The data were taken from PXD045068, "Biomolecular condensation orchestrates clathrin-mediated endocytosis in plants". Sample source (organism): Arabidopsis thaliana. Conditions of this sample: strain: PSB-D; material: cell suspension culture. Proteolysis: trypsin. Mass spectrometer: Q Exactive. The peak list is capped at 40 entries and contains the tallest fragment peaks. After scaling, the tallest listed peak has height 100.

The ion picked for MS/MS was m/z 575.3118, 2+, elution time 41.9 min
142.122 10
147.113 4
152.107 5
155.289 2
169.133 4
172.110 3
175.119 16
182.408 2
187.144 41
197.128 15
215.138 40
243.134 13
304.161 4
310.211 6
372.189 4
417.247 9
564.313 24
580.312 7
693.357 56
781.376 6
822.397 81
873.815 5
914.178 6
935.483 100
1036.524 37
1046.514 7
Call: LTLEEFLER
ID confidence: 99%
PTMs: none | Molecular formula: C52H84N12O17 | Calculated monoisotopic mass: 1148.6077 Da | Backbone bonds with an ion: 8 of 8 | Measured neutral mass: 1148.609 Da
Peak assignments:
175.12 → y1
187.14 → a2
197.13 → b2-H2O
215.14 → b2
243.13 → int(LE)
304.16 → y2
310.21 → b3-H2O
417.25 → y3
564.31 → y4
693.36 → y5
822.40 → y6
935.48 → y7
1036.52 → y8